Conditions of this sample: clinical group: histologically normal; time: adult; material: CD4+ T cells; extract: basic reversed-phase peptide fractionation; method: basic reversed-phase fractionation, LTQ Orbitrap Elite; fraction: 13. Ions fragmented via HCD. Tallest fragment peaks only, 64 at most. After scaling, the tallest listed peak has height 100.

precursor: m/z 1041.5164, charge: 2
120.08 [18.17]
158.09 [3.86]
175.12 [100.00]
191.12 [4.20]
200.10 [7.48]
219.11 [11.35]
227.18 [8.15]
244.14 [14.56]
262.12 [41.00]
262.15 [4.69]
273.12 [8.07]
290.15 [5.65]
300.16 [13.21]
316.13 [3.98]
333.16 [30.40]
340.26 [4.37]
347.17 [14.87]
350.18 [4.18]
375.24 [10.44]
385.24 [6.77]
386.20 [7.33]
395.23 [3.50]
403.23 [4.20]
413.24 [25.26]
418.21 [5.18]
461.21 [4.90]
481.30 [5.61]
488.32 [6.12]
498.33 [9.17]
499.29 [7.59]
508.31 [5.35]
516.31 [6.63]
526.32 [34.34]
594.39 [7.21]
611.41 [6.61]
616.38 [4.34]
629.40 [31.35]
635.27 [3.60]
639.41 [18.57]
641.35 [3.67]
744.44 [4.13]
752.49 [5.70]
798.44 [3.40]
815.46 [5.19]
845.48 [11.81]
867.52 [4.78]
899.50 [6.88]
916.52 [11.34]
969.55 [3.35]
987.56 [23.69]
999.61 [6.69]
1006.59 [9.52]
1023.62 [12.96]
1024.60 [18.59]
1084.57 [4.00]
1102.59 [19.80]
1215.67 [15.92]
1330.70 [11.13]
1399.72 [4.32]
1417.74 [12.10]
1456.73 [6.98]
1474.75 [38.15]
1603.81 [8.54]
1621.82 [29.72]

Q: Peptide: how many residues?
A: The peptide is 19 residues long.

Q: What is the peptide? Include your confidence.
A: (+43.01)-AFAQFGSDLDAATQQLLSR
Match confidence: confident
Alternative assignments: none found

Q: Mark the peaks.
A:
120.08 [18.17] immonium F
158.09 [3.86] y1-NH3+
175.12 [100.00] y1+
191.12 [4.20] int FA-CO
200.10 [7.48] int AQ
219.11 [11.35] int FA
227.18 [8.15] int LL
244.14 [14.56] y2-H2O+
262.12 [41.00] b2+
262.15 [4.69] y2+
273.12 [8.07] unknown
290.15 [5.65] unknown
300.16 [13.21] int LDA
316.13 [3.98] unknown
333.16 [30.40] b3+
340.26 [4.37] unknown
347.17 [14.87] int FAQ
350.18 [4.18] unknown
375.24 [10.44] y3+
385.24 [6.77] unknown
386.20 [7.33] unknown
395.23 [3.50] unknown
403.23 [4.20] unknown
413.24 [25.26] unknown
418.21 [5.18] unknown
461.21 [4.90] b4+
481.30 [5.61] unknown
488.32 [6.12] y4+
498.33 [9.17] unknown
499.29 [7.59] unknown
508.31 [5.35] unknown
516.31 [6.63] unknown
526.32 [34.34] unknown
594.39 [7.21] unknown
611.41 [6.61] unknown
616.38 [4.34] y5+
629.40 [31.35] unknown
635.27 [3.60] unknown
639.41 [18.57] unknown
641.35 [3.67] unknown
744.44 [4.13] y6+
752.49 [5.70] unknown
798.44 [3.40] unknown
815.46 [5.19] unknown
845.48 [11.81] y7+
867.52 [4.78] unknown
899.50 [6.88] y8-NH3+
916.52 [11.34] y8+
969.55 [3.35] y9-H2O+
987.56 [23.69] y9+
999.61 [6.69] unknown
1006.59 [9.52] unknown
1023.62 [12.96] unknown
1024.60 [18.59] unknown
1084.57 [4.00] y10-H2O+
1102.59 [19.80] y10+
1215.67 [15.92] y11+
1330.70 [11.13] y12+
1399.72 [4.32] y13-H2O+
1417.74 [12.10] y13+
1456.73 [6.98] y14-H2O+
1474.75 [38.15] y14+
1603.81 [8.54] y15-H2O+
1621.82 [29.72] y15+

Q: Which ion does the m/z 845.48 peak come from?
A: Peak m/z 845.48 -> y7+: the last 7 residues (TQQLLSR), charge 1+.